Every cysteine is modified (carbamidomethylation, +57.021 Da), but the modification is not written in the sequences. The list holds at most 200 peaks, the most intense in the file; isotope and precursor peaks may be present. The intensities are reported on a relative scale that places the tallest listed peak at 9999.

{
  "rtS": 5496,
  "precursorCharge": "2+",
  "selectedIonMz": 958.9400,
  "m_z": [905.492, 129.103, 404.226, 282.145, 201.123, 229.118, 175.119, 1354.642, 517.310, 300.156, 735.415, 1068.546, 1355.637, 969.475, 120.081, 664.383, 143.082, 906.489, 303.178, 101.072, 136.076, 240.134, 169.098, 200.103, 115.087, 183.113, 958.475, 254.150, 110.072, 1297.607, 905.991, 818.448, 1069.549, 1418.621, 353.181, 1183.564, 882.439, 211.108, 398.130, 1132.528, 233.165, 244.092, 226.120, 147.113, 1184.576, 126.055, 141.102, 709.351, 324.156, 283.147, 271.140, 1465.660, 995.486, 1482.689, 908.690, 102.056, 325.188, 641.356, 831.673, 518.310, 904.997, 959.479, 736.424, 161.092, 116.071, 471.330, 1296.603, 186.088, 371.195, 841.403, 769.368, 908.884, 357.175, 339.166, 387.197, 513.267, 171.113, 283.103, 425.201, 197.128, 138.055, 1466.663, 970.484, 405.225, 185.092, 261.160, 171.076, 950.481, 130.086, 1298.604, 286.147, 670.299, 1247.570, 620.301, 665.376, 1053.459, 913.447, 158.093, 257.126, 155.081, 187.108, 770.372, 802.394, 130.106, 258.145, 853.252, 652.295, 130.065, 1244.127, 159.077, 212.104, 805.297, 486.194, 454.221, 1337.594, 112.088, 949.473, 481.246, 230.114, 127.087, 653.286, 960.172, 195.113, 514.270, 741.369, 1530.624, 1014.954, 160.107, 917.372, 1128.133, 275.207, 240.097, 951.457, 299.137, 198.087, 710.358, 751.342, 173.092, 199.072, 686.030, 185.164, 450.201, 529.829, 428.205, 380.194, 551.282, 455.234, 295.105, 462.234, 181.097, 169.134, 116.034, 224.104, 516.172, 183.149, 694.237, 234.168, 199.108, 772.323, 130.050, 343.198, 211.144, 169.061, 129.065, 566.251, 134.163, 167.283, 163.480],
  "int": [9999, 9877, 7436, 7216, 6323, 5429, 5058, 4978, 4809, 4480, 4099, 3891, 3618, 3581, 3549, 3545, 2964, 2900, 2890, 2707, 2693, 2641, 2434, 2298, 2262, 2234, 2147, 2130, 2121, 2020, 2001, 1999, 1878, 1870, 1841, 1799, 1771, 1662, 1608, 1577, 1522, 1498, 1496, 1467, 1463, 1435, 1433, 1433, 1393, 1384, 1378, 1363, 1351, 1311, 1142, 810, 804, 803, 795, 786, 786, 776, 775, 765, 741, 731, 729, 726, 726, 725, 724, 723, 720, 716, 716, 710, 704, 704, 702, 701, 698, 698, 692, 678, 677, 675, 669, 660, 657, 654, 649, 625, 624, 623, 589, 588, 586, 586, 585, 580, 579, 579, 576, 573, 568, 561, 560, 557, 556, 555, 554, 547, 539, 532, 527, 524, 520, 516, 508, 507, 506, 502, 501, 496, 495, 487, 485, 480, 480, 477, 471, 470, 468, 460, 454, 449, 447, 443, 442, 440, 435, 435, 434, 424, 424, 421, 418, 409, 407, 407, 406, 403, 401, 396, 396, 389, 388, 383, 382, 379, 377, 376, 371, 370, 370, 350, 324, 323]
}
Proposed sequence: EVAAQGNDYSM[Oxidation]AFLTQR
Confidence: 99%
Formula: C81H125N23O29S
Error: -4.2 ppm
Intensity explained: 51%
Cleavages seen: 13 of 16
Observed mass: 1915.865 Da
Stretches of unproven order: E1-V2, G6-N7, D8-Y9
Fragment ions:
imm(Q): 101.072
a1: 102.056
imm(R-NH3): 112.088
int(AA-CO): 115.087
imm(F): 120.081
imm(Y): 136.076
int(AA): 143.082
y1-NH3: 158.093
int(VA): 171.113
y1: 175.119
int(QG): 186.088
int(AQ): 200.103
a2: 201.123
b2-H2O: 211.108
int(TQ-H2O): 212.104
b2: 229.118
int(TQ): 230.114
int(FL-CO): 233.165
int(FL-CO) isotope: 234.168
int(AQG): 257.126
int(FL): 261.160
int(AAQ): 271.140
b3-H2O: 282.145
b3-H2O isotope: 283.147
y2-NH3: 286.147
b3: 300.156
y2: 303.178
a4: 343.198
b4-H2O: 353.181
b4: 371.195
y3-NH3: 387.197
y3: 404.226
y3 isotope: 405.225
b5-H2O: 481.246
y4: 517.310
y4 isotope: 518.310
b7-H2O: 652.295
b7-NH3: 653.286
y5: 664.383
y6: 735.415
y6 isotope: 736.424
y7-CH4SO: 818.448
y7: 882.439
y8: 969.475
y8 isotope: 970.484
y9-CH4SO: 1068.546
y9-CH4SO isotope: 1069.549
y10: 1247.570
y12-CH4SO: 1354.642
y12-CH4SO isotope: 1355.637
y12: 1418.621
y13-CH4SO: 1482.689

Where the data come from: Derived from Homo sapiens. Recorded for this sample: material: peripheral blood mononuclear cells; treatment: inflammatory stimulation; extract: nuclear proteins; method: Q Exactive LC-MS/MS. The digesting enzyme was trypsin. Fragmentation technique: HCD.